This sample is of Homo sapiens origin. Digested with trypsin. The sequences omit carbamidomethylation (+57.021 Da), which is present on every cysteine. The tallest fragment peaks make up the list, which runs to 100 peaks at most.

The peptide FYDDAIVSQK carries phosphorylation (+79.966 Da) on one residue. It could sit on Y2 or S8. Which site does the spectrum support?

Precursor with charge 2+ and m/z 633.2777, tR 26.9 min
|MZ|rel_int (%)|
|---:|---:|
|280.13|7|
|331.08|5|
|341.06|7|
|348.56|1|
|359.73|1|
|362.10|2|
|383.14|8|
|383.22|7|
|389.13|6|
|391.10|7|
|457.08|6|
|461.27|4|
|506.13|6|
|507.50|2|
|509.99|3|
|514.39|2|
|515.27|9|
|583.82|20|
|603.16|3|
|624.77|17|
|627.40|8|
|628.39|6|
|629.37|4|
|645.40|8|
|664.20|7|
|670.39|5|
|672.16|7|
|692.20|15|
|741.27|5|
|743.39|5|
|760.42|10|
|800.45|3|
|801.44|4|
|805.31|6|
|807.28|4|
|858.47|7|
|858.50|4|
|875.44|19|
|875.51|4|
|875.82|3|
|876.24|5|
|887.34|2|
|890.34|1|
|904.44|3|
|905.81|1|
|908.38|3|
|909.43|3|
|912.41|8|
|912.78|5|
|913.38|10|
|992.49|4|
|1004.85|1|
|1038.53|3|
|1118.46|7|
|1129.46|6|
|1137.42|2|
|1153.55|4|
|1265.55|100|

Site: Y2. Peptide: FY(+79.97)DDAIVSQK. Fits Y2, not S8: b5 at 692.20, y7 at 760.42 and y8 at 875.44.

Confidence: 99%
Marked peaks: 461.27 (y4) | 645.40 (y6) | 760.42 (y7) | 875.44 (y8) | 1118.46 (y9) | 391.10 (b2) | 506.13 (b3) | 692.20 (b5) | 743.39 (y7-17) | 603.16 (b4-18) | 664.20 (a5) | 624.77 (precursor-17^2+) | 1265.55 (precursor)